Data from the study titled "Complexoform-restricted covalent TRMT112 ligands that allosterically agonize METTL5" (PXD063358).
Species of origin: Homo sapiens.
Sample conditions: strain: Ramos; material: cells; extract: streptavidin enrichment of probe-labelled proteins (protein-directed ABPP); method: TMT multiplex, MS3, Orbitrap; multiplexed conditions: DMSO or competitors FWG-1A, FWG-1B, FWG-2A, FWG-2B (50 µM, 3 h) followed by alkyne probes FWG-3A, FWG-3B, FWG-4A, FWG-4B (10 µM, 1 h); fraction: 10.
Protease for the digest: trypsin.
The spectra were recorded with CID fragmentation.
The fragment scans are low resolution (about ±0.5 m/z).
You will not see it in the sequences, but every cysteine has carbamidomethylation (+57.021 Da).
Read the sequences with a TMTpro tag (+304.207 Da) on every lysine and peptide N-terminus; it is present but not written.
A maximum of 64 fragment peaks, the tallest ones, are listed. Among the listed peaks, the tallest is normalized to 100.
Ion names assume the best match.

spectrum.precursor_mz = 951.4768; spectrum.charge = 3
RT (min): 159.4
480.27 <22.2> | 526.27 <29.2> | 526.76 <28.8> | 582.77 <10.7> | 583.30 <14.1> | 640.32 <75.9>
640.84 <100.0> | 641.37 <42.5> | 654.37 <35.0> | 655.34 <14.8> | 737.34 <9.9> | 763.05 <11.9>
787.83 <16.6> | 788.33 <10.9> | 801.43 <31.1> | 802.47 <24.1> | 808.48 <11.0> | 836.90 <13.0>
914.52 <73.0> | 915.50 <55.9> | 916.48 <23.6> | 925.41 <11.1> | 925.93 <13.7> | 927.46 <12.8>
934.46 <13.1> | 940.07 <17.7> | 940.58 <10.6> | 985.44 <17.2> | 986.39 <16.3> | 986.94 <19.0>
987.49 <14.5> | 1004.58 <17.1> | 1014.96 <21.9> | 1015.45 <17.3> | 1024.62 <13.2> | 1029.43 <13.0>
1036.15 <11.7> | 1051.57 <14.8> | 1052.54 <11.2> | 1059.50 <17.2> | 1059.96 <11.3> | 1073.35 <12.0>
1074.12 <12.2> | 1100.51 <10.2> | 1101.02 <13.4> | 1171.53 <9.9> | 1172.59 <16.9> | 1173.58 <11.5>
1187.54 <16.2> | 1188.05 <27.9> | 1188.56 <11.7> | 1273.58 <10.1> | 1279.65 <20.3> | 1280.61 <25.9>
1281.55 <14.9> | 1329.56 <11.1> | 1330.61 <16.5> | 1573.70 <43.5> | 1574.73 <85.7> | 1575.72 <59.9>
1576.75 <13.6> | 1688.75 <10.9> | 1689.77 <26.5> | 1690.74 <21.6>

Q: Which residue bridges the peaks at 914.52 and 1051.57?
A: The separation is 137.05, consistent with histidine (H) at residue mass 137.06.

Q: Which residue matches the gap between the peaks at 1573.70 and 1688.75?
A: The gap is 115.05, which matches aspartate (D), residue mass 115.03.

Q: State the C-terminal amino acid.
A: Arginine [R].

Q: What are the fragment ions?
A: y4 at 480.27, b6^2 at 526.27, b7^2 at 583.30, b8^2 at 640.32, b3 at 654.37, b3 M+1 at 655.34, b4 at 801.43, b5 at 914.52, b14^2 at 934.46, y8 at 985.44, b6 at 1051.57, b6 M+1 at 1052.54, b16^2 at 1073.35, y10 at 1171.53, b8 at 1279.65, y12 at 1329.56, y14 at 1573.70, y15 at 1688.75

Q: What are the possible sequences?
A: SFDFIHLDPFGTSVNYLDSAFR
ID confidence: high, 99%

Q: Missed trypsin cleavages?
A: No.

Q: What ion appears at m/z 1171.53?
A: Ion: y10. m/z: 1171.53. Corresponds to the last 10 residues (SVNYLDSAFR), charge 1+.